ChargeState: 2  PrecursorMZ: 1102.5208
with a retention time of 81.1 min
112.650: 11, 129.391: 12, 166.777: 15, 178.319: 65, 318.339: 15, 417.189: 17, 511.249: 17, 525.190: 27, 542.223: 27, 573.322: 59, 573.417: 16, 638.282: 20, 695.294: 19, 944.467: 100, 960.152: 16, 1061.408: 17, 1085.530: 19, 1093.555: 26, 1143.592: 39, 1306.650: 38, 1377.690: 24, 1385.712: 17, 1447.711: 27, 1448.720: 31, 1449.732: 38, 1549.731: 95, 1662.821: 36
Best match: SDNPGALGDAYLDDLNPESLK
Reliability: fairly high, 90%
Modifications: none; Calculated mass: 2203.0281 Da; Precursor mass error: -0.5 ppm; Bond coverage: 7 of 20; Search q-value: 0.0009; Observed mass: 2203.027 Da
Peak annotations:
112.650: 11 ?, 129.391: 12 ?, 166.777: 15 ?, 178.319: 65 ?, 318.339: 15 ?, 417.189: 17 ?, 511.249: 17 internal PGALGD, 525.190: 27 b6-NH3, 542.223: 27 b6, 573.322: 59 y5, 573.417: 16 ?, 638.282: 20 b7-NH3, 695.294: 19 b8-NH3, 944.467: 100 y18++, 960.152: 16 ?, 1061.408: 17 ?, 1085.530: 19 ?, 1093.555: 26 ?, 1143.592: 39 y10, 1306.650: 38 y11, 1377.690: 24 y12, 1385.712: 17 ?, 1447.711: 27 ?, 1448.720: 31 ?, 1449.732: 38 ?, 1549.731: 95 y14, 1662.821: 36 y15

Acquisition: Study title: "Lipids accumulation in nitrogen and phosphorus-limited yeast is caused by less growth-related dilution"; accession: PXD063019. Species listed for the study: Yarrowia lipolytica and Rhodotorula toruloides. Sample details: strain: IFO0880; material: cells; method: label-free data-dependent acquisition, Orbitrap Fusion Lumos. Protease for the digest: trypsin. The peptide ions were fragmented by HCD.